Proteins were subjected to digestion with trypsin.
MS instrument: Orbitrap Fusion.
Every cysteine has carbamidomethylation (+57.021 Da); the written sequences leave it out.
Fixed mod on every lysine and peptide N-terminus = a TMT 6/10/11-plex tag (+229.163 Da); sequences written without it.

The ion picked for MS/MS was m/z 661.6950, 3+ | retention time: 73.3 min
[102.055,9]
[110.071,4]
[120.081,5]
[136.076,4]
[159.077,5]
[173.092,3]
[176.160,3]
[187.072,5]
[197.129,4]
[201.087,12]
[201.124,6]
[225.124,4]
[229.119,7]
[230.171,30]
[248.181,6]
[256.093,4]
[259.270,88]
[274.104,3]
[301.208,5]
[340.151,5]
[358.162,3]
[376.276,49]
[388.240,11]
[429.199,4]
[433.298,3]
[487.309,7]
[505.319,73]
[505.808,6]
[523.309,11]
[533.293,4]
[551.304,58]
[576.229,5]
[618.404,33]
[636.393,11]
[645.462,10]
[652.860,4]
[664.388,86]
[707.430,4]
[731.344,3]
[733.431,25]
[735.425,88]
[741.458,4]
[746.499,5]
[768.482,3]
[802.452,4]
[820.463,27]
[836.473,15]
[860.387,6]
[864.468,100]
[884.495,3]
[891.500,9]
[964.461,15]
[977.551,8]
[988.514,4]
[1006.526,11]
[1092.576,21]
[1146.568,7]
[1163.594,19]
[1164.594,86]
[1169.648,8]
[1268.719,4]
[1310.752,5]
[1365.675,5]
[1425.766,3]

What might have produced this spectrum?
ASYIAELDASDIEK
Certainty: confident, 99%
Close rivals: none

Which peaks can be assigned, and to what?
102.055 -> Imm-E; 136.076 -> Imm-Y; 159.077 -> internal-AS; 173.092 -> internal-AE-CO; 187.072 -> internal-DA; 201.087 -> internal-AE; 201.124 -> internal-LD-CO; 229.119 -> internal-LD; 230.171 -> cleaved tag; 256.093 -> internal-DAS-H2O; 274.104 -> internal-DAS; 301.208 -> b1; 340.151 -> internal-ELD-H2O; 358.162 -> internal-ELD; 376.276 -> y1; 388.240 -> b2; 429.199 -> internal-AELD; 487.309 -> y2-H2O; 505.319 -> y2; 523.309 -> a3; 533.293 -> b3-H2O; 551.304 -> b3; 618.404 -> y3; 636.393 -> a4; 664.388 -> b4; 707.430 -> a5; 733.431 -> y4; 735.425 -> b5; 802.452 -> y5-H2O; 820.463 -> y5; 836.473 -> a6; 864.468 -> b6; 891.500 -> y6; 977.551 -> b7; 988.514 -> y7-H2O; 1006.526 -> y7; 1092.576 -> b8; 1365.675 -> b11

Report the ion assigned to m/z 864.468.
The peak at m/z 864.468 comes from b6, that is, the first 6 residues (ASYIAE), charge 1+.

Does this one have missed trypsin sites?
Missed cleavages: none.

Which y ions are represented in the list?
y1, y2, y3, y4, y5, y6 and y7.

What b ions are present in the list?
b1, b2, b3, b4, b5, b6, b7, b8 and b11.